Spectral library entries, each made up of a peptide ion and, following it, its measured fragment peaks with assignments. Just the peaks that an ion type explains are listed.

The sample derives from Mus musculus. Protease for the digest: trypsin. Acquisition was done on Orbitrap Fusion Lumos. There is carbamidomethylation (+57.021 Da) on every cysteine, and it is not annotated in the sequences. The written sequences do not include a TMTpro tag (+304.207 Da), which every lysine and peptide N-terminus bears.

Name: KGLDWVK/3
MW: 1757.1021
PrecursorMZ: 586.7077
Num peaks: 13
159.09 30 immonium W
305.21 35 intact tag
451.32 65 y1
550.39 15 y2
736.47 30 y3
737.52 7 b1
851.49 9 y4
879.63 17 a3
907.62 100 b3
1021.60 13 y6
1022.65 50 b4
1180.73 7 a5
1208.73 15 b5
Certainty: almost certain

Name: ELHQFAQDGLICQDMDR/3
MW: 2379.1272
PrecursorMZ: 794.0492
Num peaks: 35
110.07 67 immonium H
120.08 12 immonium F
158.09 5 y1-NH3
175.12 48 y1
244.09 5 QD internal
248.14 6 QF-CO internal
266.12 7 HQ internal
273.12 7 y2-NH3
276.13 7 QF internal
286.14 4 DGL internal
289.10 6 CQ internal
290.15 7 y2
305.21 18 intact tag
404.12 16 CQD internal
406.26 7 a1
421.19 42 y3
434.26 69 b1
480.27 13 b5++
515.79 11 b6++
519.35 12 a2
536.21 6 y4
547.34 100 b2
637.33 5 b8++
656.40 43 a3
664.27 5 y5
684.40 100 b3
807.28 5 y6-NH3
812.46 96 b4
824.30 30 y6
937.39 25 y7
1107.49 51 y9
1222.52 17 y10
1333.55 6 y11-NH3
1350.58 16 y11
1421.61 21 y12
Certainty: almost certain

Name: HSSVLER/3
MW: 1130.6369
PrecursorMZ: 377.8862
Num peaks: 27
110.07 100 immonium H
112.09 5 immonium R-NH3
147.08 4 SS-CO internal
157.06 4 SS-H2O internal
158.09 14 y1-NH3
159.11 10 SV-CO internal
175.07 4 SS internal
175.12 60 y1
187.11 6 SV internal
215.14 11 LE-CO internal
221.64 27 b1++
243.13 10 LE internal
286.15 5 y2-H2O
287.14 13 y2-NH3
304.16 11 y2
305.21 55 intact tag
400.22 9 y3-NH3
414.28 18 a1
417.25 24 y3
442.27 20 b1
501.31 6 a2
511.29 14 b2-H2O
516.31 12 y4
529.31 7 b2
598.33 8 b3-H2O
603.35 12 y5
690.38 12 y6
Certainty: almost certain

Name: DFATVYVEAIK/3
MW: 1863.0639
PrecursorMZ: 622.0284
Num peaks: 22
120.08 15 immonium F
136.08 65 immonium Y
201.12 6 TV internal
229.12 7 VE internal
235.14 10 VY-CO internal
263.14 8 VY internal
305.21 17 intact tag
420.24 11 b1
451.32 100 y1
564.40 31 y2
567.31 14 b2
635.44 22 y3
638.35 19 b3
711.40 4 a4
721.38 70 b4-H2O
739.39 53 b4
764.48 17 y4
810.47 8 a5
820.45 41 b5-H2O
838.46 66 b5
863.55 4 y5
1001.53 33 b6
Certainty: almost certain

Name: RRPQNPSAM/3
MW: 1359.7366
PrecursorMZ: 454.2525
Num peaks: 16
112.09 8 immonium R-NH3
150.06 61 y1
221.09 11 y2
305.21 49 intact tag
421.77 16 b4++
518.80 12 b6-NH3++
561.83 13 b7-H2O++
825.50 31 b4-NH3
928.58 77 a5
939.54 100 b5-NH3
956.57 78 b5
1053.62 31 b6
1112.66 94 a7
1122.64 13 b7-H2O
1123.63 23 b7-NH3
1140.66 23 b7
Certainty: highly likely

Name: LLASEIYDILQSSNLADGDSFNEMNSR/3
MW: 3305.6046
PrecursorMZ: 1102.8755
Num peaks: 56
120.08 4 immonium F
136.08 15 immonium Y
158.09 3 y1-NH3
175.12 8 y1
199.07 4 SE-H2O internal
200.14 2 NL-CO internal
201.12 4 DI-CO internal
202.08 3 SN internal
217.08 3 SE internal
228.13 2 NL internal
229.12 3 DI internal
242.15 4 LQ internal
244.09 3 NE internal
262.15 6 y2
279.10 6 YD internal
305.21 7 intact tag
359.17 3 y3-NH3
376.19 6 y3
390.30 5 a1
391.16 2 FNE internal
392.18 11 IYD internal
402.20 2 SSNL internal
418.30 23 b1
503.39 2 a2
507.23 14 y4
531.38 25 b2
602.42 33 b3
636.28 5 y5
671.44 14 b4-H2O
689.45 18 b4
733.29 2 y6-NH3
750.32 8 y6
790.50 6 a5
800.48 26 b5-H2O
818.49 100 b5
897.39 5 y7
903.58 4 a6
931.58 44 b6
966.40 5 y8-H2O
984.42 36 y8
1094.64 10 b7
1099.44 3 y9
1139.45 6 y10-NH3
1156.47 33 y10
1209.67 65 b8
1254.47 4 y11-NH3
1271.49 16 y11
1322.75 11 b9
1324.52 4 y12-H2O
1342.53 19 y12
1435.83 5 b10
1455.61 5 y13
1569.66 4 y14
1656.69 4 y15
1726.70 2 y16-NH3
1743.72 6 y16
Certainty: almost certain